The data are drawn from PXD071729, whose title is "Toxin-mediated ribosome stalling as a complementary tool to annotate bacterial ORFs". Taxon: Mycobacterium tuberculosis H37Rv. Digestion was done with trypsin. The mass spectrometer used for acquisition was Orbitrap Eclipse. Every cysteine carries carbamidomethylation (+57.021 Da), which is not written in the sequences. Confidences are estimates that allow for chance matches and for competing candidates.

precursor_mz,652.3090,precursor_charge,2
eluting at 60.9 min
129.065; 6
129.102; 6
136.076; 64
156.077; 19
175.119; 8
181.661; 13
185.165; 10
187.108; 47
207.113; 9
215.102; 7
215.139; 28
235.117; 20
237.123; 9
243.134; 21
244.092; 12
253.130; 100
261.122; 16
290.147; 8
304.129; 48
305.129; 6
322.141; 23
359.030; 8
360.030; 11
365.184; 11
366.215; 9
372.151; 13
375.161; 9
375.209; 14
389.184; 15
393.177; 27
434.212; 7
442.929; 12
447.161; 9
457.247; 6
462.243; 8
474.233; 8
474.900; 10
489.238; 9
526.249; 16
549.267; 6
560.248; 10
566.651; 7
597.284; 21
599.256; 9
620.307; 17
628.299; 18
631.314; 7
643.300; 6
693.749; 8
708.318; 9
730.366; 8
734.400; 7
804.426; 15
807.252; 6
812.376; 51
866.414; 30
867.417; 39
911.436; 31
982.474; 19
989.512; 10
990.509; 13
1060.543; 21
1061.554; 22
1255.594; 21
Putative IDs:
1. GTYAVSQACIPH	99%
Molecular formula: C56H86N16O18S
Theoretical neutral mass: 1302.6027 Da
Explained intensity: 48%
Bonds covered: 8 of 11
Protein match: Possible iron-regulated short-chain dehydrogenase/reductase (Rv3224, O05842)
Location: 123-134
Protein's organism: Mycobacterium tuberculosis
Precursor neutral mass: 1302.603 Da
Peptide ends: one end was not made by the enzyme
Residues whose order the peaks leave open: G1-Y3, S6-Q7
Peak assignments:
136.076: Imm-Y
156.077: y1
187.108: internal-VS
253.130: y2
304.129: b3-H2O
322.141: b3
365.184: a4
366.215: y3
375.161: b4-H2O
393.177: b4
474.233: b5-H2O
526.249: y4
597.284: y5
643.300: precursor-H2O 2+
708.318: y6-NH3
812.376: y7
911.436: y8
982.474: y9